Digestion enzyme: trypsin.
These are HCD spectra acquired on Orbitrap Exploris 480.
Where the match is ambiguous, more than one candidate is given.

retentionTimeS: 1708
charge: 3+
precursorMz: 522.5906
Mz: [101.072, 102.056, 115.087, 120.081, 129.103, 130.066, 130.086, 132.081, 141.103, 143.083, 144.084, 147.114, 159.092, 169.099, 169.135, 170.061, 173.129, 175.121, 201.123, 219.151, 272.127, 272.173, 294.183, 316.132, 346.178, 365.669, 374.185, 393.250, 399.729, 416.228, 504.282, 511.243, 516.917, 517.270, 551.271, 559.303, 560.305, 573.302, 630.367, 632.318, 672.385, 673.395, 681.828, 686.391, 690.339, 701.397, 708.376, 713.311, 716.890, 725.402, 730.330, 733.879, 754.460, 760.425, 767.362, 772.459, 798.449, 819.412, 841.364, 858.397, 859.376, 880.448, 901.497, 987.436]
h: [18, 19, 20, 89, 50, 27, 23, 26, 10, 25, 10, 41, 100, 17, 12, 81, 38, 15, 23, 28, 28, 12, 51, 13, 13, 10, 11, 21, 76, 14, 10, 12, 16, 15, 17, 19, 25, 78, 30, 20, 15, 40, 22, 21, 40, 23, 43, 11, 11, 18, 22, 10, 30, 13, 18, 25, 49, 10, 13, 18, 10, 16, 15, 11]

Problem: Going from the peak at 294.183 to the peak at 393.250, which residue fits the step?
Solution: The gap is 99.067, which matches valine (V), residue mass 99.068.

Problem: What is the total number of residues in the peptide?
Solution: 12 residues long.

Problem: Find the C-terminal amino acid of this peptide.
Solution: Lysine (K).

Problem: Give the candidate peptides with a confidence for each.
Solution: WDRNTGQWEVFK
Est. probability: 0.99

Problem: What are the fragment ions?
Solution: 101.072 Imm-Q | 102.056 Imm-E | 120.081 Imm-F | 129.103 y1-H2O | 130.086 y1-NH3 | 147.114 y1 | 159.092 Imm-W | 294.183 y2 | 346.178 y5-NH3²⁺ | 365.669 b6²⁺ | 393.250 y3 | 504.282 y4-H2O | 516.917 precursor-NH3³⁺ | 681.828 y11-NH3²⁺ | 690.339 y11²⁺ | 708.376 y5 | 730.330 b6 | 819.412 y6-NH3 | 841.364 b7-NH3 | 858.397 b7

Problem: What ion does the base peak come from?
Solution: m/z 159.092, ion Imm-W, the immonium ion of tryptophan.

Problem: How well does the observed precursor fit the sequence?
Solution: Compared with the calculated m/z (522.5880), the error amounts to +4.9 ppm.

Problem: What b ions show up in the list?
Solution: b6 and b7.

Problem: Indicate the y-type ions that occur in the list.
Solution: y1, y2, y3, y5 and y11.